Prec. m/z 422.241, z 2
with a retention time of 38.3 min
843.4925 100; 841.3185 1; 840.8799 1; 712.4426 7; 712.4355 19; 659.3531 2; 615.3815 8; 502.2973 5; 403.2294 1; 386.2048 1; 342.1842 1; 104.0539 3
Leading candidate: MPLVQQK (secure)
Modifications: none; Elemental formula: C37H66N10O10S; Share of listed intensity explained: 25%; Backbone bonds with an ion: 4 of 6; Source protein: Chaperone protein DnaK (dnaK, C3K275); Protein's organism: Pseudomonas fluorescens; Order taken from the database: Q5-K7
What each peak is: 104.05 imm. M, 342.18 b3, 386.20 y3-NH3, 403.23 y3, 502.30 y4, 615.38 y5, 712.44 y6

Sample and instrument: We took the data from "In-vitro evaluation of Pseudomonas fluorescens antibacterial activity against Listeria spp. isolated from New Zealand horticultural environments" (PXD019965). The specimen is from Pseudomonas fluorescens. Experimental condition: material: cells; medium: BHI broth; time: 24 h growth; extract: whole-cell lysate, tryptic digest. Digestion was done with trypsin. What were the spectra measured on? TripleTOF 6600.